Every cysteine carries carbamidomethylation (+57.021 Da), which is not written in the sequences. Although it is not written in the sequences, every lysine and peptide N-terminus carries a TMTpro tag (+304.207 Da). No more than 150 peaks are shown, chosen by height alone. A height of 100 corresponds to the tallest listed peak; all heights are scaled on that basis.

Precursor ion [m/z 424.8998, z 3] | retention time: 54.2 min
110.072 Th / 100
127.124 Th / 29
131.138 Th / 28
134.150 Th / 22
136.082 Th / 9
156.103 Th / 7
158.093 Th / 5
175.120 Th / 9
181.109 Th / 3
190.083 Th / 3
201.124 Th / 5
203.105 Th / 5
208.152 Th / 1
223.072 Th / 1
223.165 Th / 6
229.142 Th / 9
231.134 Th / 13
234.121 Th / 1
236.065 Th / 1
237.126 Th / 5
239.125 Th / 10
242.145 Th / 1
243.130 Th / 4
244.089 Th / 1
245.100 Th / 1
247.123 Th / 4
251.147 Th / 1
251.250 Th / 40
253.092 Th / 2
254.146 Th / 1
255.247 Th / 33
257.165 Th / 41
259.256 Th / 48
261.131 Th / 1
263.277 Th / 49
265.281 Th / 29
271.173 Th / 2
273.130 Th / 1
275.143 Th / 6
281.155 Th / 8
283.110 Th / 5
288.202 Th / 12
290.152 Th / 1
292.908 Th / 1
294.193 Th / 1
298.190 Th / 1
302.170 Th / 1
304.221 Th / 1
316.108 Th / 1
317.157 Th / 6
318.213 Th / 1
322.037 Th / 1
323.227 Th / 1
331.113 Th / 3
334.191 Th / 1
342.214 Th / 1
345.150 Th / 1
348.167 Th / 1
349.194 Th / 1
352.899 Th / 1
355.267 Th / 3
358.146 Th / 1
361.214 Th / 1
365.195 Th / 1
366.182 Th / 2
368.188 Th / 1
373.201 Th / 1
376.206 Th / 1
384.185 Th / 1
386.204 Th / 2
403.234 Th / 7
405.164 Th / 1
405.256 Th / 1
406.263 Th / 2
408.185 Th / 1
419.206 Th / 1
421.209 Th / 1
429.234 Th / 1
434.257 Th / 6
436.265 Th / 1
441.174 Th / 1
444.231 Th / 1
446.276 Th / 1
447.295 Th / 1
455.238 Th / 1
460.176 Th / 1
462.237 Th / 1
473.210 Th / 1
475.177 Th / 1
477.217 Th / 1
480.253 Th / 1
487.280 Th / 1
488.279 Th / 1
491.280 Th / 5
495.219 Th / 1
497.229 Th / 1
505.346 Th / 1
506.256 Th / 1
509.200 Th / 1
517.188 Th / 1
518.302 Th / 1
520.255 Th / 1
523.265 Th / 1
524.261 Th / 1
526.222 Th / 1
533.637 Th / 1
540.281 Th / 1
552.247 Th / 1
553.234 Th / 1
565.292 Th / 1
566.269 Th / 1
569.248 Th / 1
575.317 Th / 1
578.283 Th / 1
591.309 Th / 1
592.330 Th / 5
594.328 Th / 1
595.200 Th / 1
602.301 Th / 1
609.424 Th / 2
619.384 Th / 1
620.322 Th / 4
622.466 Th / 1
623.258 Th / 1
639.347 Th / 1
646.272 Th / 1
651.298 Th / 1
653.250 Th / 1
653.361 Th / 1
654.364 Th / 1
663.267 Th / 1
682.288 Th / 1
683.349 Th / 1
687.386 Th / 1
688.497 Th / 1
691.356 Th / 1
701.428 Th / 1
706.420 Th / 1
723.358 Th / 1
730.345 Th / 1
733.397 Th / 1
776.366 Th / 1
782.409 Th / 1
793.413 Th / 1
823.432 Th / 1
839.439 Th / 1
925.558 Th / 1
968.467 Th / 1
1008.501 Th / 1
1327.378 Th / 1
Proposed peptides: {"EGELHDLR": "90%"}
Molecular formula: C48[13C]7H90N14[15N]2O18; Monoisotopic mass: 1271.6795 Da; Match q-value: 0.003; Observed mass: 1271.678 Da; Peptide ends: one end was not made by the enzyme; Residues the ladder does not order: none
Marked peaks: 175.120 y1, 288.202 y2, 403.234 y3, 540.281 y4, 653.361 y5, 782.409 y6, 839.439 y7, 434.257 b1, 491.280 b2, 620.322 b3, 733.397 b4, 158.093 y1-NH3, 271.173 y2-NH3, 386.204 y3-NH3, 523.265 y4-NH3, 602.301 b3-H2O, 406.263 a1, 592.330 a3, 495.219 ELHD internal, 110.072 immonium H, 127.124 tag reporter, 131.138 tag reporter, 134.150 tag reporter, 654.364 y5+i

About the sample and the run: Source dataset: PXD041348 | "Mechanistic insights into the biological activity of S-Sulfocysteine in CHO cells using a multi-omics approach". Sampled organism(s): Cricetulus griseus. Sample conditions: run type: fraction series; strain: CHO-K1 GS; material: cells; extract: tryptic peptides, high pH reversed-phase fraction; fraction: fraction 1. Proteolysis was carried out with trypsin. Instrument = timsTOF Pro.